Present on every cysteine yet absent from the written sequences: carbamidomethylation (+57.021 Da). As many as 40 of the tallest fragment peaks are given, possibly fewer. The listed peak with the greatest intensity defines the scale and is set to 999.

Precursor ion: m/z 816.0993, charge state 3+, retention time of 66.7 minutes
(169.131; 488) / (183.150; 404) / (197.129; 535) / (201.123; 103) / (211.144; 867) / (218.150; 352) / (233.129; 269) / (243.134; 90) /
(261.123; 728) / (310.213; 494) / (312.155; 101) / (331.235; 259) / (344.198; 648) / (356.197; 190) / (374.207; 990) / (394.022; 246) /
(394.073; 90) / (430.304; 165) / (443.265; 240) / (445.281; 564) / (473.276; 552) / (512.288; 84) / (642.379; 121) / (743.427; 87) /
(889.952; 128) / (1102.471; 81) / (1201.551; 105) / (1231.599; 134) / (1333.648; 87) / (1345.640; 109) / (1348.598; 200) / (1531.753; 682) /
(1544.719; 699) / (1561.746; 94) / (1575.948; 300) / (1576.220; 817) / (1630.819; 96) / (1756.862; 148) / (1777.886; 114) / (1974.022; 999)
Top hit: YPLVPVFVSVDSERDTPDVLAK
Confidence: firm, 99%
Close rivals: none found
Mods: none; Elemental formula: C112H176N26O35; Theoretical neutral mass: 2445.2791 Da; Precursor error: -1.3 ppm; Share of listed intensity explained: 72%; Bond coverage: 12 of 21; Protein: Sco1-related (A0A3Q0KE99); Protein positions: 126-147; Precursor neutral mass: 2445.276 Da
Fragment assignments:
- int PL-CO, 183.150
- int VP, 197.129
- y2-NH3, 201.123
- int PL, 211.144
- y2, 218.150
- a2, 233.129
- b2, 261.123
- int PLV, 310.213
- int PDV, 312.155
- y3, 331.235
- int PVF, 344.198
- b3-H2O, 356.197
- b3, 374.207
- y4, 430.304
- int VPVF, 443.265
- a4, 445.281
- b4, 473.276
- y6, 642.379
- y7, 743.427
- y12, 1345.640
- y14, 1531.753
- y15, 1630.819
- y16, 1777.886
- y18, 1974.022

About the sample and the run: Sample origin: Schistosoma mansoni. The sample: material: esophageal fragment; time: adult, 45 days after mouse infection. Enzyme: trypsin.